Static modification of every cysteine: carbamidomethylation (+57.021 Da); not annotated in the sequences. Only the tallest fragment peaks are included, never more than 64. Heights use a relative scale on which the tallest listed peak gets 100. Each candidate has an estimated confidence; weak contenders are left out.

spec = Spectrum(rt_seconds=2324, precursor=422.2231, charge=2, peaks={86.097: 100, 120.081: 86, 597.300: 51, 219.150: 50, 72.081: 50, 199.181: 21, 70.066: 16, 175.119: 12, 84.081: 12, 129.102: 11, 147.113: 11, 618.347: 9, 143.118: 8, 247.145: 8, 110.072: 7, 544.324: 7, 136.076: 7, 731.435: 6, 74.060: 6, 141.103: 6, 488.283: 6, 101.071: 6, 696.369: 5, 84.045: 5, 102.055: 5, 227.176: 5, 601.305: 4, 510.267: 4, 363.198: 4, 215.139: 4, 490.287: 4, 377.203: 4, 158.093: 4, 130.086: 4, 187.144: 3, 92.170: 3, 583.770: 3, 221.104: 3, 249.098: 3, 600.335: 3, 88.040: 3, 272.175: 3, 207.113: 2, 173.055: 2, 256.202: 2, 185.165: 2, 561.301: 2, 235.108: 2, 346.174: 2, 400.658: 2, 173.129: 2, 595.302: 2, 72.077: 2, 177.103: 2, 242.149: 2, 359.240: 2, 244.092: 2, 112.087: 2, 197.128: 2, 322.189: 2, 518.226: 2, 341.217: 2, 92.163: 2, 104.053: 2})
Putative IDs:
  FVSFTSR	99%
Molecular formula: C39H58N10O11; Monoisotopic mass: 842.4287 Da; Precursor error: +3.5 ppm; Explained intensity: 47%; Cleavages seen: 5 of 6; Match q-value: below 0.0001; Taxon: Mus musculus; Stretches of unproven order: T5-S6
Labelled peaks:
mz,ion
175.119,y_1
363.198,y_3
510.267,y_4
597.300,y_5
696.369,y_6
247.145,b_2
158.093,y_1-NH3
346.174,y_3-NH3
219.150,a_2
207.113,internal SF-CO
235.108,internal SF
72.081,imm. V
74.060,imm. T
112.087,imm. R-NH3
120.081,imm. F

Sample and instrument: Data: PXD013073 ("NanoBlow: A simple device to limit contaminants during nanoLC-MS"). The sample under study is from Mus musculus. Experimental condition: material: brain tryptic digest; dose: 100 ng peptide injected. Proteins were subjected to digestion with trypsin. Instrument: Q Exactive; fragmentation: HCD.